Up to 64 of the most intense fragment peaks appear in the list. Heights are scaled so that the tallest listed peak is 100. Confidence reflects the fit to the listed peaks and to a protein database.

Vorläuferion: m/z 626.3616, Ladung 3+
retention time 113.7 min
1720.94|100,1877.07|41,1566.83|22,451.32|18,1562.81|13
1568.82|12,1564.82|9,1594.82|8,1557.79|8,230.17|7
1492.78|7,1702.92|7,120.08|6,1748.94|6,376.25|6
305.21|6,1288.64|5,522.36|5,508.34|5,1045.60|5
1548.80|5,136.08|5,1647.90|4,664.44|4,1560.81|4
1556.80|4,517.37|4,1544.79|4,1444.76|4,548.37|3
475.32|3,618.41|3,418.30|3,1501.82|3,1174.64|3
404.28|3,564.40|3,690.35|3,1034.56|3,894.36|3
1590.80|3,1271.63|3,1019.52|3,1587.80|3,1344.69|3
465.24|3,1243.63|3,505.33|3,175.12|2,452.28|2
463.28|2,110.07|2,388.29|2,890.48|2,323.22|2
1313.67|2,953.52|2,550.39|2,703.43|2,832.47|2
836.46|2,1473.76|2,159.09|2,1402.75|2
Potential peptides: not identified

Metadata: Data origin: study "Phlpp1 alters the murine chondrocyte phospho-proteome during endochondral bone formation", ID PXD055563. The sample was obtained from Mus musculus. The digest was prepared with trypsin. Acquisition was done on Orbitrap Fusion Lumos.